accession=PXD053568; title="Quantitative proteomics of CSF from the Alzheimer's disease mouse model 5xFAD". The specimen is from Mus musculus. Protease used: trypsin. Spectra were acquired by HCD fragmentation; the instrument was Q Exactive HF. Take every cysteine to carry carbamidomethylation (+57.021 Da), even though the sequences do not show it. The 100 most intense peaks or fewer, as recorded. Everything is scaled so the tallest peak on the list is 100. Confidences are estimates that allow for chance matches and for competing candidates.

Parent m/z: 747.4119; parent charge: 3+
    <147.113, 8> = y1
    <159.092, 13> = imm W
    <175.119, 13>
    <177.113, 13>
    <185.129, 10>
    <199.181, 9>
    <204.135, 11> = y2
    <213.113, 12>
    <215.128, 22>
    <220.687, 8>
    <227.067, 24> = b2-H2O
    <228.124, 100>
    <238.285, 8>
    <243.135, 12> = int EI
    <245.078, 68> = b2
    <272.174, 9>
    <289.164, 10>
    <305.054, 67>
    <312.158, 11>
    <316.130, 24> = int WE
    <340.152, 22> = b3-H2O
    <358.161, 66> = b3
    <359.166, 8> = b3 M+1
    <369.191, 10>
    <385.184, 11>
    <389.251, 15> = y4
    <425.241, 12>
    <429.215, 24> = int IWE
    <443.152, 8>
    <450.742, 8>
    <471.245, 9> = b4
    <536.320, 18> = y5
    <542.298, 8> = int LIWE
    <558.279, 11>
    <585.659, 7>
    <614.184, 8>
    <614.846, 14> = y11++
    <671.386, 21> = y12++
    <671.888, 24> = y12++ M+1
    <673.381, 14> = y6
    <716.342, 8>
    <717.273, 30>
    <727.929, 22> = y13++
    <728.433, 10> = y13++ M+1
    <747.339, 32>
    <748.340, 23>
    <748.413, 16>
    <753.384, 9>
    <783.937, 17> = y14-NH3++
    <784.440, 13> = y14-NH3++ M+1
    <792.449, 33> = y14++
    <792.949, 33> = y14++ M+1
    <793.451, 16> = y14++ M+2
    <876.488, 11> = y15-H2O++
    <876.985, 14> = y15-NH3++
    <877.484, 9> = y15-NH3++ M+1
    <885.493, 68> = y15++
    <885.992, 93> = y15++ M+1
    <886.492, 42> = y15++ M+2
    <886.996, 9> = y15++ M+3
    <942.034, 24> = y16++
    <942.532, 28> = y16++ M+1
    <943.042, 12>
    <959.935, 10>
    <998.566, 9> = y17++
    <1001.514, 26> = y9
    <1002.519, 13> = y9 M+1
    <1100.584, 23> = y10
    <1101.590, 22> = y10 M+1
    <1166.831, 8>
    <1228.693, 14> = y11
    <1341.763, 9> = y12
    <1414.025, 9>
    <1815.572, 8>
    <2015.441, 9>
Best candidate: EDLIWEILKVAQEHFGKGK
Reliability: firm, 99%
Not ruled out: none close
Molecular formula: C104H162N26O29
Cleavages seen: 14 of 18
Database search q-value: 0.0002
Protein match: Serotransferrin (Tf, Q921I1)
Location: 279-297
Residues the ladder does not order: E1-D2, A11-E13, G16-K17